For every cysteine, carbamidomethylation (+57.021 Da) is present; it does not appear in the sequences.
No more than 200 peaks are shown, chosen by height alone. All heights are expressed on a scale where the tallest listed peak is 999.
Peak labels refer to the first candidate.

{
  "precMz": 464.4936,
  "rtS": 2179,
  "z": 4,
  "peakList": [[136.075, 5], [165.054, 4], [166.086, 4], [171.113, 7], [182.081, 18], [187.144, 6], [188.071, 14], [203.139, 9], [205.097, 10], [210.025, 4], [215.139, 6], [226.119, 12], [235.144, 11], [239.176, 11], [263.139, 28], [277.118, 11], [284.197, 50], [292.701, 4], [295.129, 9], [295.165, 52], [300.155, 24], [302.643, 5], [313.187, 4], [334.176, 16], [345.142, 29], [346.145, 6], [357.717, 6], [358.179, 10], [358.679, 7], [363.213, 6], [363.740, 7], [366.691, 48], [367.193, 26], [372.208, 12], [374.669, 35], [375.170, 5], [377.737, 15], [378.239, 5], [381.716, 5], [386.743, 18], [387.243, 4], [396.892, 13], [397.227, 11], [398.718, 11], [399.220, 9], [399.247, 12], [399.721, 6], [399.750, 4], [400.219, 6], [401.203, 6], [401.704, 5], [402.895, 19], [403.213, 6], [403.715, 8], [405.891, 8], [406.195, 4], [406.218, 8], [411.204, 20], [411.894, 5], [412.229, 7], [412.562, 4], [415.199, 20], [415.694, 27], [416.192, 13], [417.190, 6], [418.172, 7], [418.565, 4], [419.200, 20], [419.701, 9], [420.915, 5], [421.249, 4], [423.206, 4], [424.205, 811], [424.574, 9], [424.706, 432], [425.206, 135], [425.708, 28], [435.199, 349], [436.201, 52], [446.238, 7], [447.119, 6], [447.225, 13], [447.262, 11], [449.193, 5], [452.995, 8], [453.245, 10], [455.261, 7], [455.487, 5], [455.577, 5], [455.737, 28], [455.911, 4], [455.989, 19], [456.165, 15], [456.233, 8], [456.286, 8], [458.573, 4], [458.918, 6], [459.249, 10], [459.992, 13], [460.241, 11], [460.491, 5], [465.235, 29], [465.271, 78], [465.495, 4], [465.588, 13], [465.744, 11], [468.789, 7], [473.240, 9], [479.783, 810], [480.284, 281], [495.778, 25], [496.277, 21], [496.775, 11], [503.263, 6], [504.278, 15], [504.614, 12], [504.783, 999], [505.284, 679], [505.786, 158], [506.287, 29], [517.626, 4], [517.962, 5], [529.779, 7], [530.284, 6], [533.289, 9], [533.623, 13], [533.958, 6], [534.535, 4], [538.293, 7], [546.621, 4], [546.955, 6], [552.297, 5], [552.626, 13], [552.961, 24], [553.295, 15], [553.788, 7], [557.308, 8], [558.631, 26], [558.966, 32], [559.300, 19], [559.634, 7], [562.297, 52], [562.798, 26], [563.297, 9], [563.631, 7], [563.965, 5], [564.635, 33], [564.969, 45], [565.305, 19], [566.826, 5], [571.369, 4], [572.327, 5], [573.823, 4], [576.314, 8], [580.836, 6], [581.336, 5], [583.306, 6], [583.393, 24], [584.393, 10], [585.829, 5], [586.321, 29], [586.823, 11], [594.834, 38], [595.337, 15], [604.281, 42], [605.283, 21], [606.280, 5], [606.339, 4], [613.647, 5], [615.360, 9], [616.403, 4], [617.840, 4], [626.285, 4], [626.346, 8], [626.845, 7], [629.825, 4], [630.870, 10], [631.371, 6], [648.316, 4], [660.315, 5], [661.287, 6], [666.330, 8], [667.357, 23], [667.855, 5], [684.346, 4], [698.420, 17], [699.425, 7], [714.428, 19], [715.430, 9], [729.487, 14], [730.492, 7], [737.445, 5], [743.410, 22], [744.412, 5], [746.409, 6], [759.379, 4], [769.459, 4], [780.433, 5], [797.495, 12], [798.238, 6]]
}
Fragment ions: 136.075 imm Y, 182.081 y1, 302.643 y4^2, 345.142 y2, 346.145 y2 isotope, 358.179 y5-17^2, 358.679 y5-17^2 isotope, 366.691 y5^2, 367.193 y5^2 isotope, 375.170 int(DKM), 400.219 y12^4, 415.199 y6-18^2, 415.694 y6-17^2, 416.192 y6-17^2 isotope, 423.206 int(MKY), 424.205 y6^2, 424.706 y6^2 isotope, 425.206 y6^2 2nd isotope, 425.708 y6^2 3rd isotope, 459.992 precursor-18^4, 460.241 precursor-17^4, 460.491 precursor-17^4 isotope, 473.240 y3, 495.778 b8-18^2, 496.277 b8-18^2 isotope, 496.775 b8-18^2 2nd isotope, 503.263 int(DKMK), 504.278 b12^3, 504.614 b12^3 isotope, 504.783 b8^2, 505.284 b8^2 isotope, 505.786 b8^2 2nd isotope, 506.287 b8^2 3rd isotope, 533.289 y12^3, 533.623 y12^3 isotope, 533.958 y12^3 2nd isotope, 553.788 b9-17^2, 558.631 b13^3, 558.966 b13^3 isotope, 559.300 b13^3 2nd isotope, 559.634 b13^3 3rd isotope, 562.297 b9^2, 562.798 b9^2 isotope, 563.297 b9^2 2nd isotope, 604.281 y4, 605.283 y4 isotope, 626.346 b10^2, 626.845 b10^2 isotope
Likeliest peptide: QERIRIPDDKMKYY
P(correct): 90%
Not ruled out: none
Precursor error: -0.3 ppm
Matched intensity: 56%
Cleavages seen: 7 of 13
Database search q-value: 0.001
From protein: Geranylgeranyl diphosphate reductase, chloroplastic (CHLRE_01g050950v5, A8HNE8)
Residues: 256-269
Neutral mass: 1853.945 Da
Order taken from the database: Q1-E2, R3-D8

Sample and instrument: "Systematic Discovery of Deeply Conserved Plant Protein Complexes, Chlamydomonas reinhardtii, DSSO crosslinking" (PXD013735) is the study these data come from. The sample was taken from Chlamydomonas reinhardtii. The sample: run type: fraction series; strain: UTEX 90; material: whole-cell native extract; treatment: DSSO crosslinking (0.5 mM, 1 hour); extract: size exclusion chromatography fraction of native extract; fraction: SEC fraction 14. Proteins were subjected to digestion with chymotrypsin. These are CID spectra acquired on Orbitrap Fusion Lumos.